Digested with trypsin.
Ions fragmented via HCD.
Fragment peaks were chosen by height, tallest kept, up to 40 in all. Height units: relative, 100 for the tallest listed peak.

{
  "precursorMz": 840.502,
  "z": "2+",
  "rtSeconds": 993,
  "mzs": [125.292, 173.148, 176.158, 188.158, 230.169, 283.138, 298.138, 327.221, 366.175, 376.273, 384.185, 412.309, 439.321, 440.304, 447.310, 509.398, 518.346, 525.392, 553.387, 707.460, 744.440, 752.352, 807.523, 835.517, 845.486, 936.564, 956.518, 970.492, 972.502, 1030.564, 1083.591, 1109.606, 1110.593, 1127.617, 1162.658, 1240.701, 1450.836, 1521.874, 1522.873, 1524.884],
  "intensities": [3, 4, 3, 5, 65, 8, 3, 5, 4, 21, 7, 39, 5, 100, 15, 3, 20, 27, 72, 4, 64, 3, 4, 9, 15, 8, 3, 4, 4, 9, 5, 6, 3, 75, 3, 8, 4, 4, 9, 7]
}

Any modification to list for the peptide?
Yes. To report: a TMT 6/10/11-plex tag on the N-terminus and a TMT 6/10/11-plex tag on K12.

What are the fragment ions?
376.273  y1+
447.310  y2+
518.346  y3+
744.440  y5+
845.486  y6+
1030.564  y8+
1127.617  y9+
1240.701  y10+
327.221  b1+
440.304  b2+
553.387  b3+
707.460  b5+
835.517  b6+
936.564  b7+
1162.658  b9+
956.518  y7-NH3+
1109.606  y9-H2O+
1110.593  y9-NH3+
412.309  a2+
525.392  a3+
807.523  a6+
283.138  int(PGQ)
298.138  int(PEA)
384.185  int(PGQT)
230.169  whole tag

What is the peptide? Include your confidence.
[+229.1629]-PLLPGQTPEAAK[+229.1629] (99%)

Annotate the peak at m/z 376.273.
The annotation at m/z 376.273 is y1+, which stands for the last residue (K), charge 1+.

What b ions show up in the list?
b1, b2, b3, b5, b6, b7 and b9.

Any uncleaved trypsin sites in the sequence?
The peptide contains none.

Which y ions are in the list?
y1, y2, y3, y5, y6, y8, y9 and y10.